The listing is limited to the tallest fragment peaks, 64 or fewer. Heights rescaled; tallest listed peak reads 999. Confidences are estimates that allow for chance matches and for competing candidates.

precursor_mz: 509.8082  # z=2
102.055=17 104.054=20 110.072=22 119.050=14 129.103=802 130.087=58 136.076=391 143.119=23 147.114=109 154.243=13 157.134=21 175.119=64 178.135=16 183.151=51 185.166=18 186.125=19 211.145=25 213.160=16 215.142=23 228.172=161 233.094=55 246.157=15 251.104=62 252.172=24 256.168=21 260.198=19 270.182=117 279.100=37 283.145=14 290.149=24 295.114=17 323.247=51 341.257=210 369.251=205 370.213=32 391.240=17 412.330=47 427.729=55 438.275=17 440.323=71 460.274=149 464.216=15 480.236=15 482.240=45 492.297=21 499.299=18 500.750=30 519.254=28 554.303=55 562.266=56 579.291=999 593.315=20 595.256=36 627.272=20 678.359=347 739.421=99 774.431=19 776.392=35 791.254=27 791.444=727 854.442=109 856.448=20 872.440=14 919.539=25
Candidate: VKLVPGSYR [0.99]
Calculated mass: 1017.5971 Da
Precursor error: +4.6 ppm
Matched intensity: 60%
Backbone bonds with an ion: 6 of 8
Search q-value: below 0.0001
Neutral mass: 1017.602 Da
Residues the ladder does not order: G6-Y8
Peaks accounted for:
immonium Y 136.076
y1 175.119
LV-28 internal 185.166
b2-17 211.145
LV internal 213.160
b2 228.172
SY-18 internal 233.094
SY internal 251.104
y5(2+) 290.149
b3-18 323.247
b3 341.257
a4 412.330
b4 440.323
y8(2+) 460.274
y4 482.240
y5-17 562.266
y5 579.291
y6 678.359
y7 791.444
y8 919.539

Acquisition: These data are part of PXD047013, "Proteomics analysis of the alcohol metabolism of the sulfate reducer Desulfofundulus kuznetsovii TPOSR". Source species: Desulfofundulus sp. TPOSR. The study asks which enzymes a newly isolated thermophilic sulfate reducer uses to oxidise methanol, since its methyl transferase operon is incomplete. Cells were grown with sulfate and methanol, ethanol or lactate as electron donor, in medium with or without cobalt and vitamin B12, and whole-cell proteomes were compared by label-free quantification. Digestion protease: trypsin. Instrument: Orbitrap Exploris 480 (fragmentation by HCD).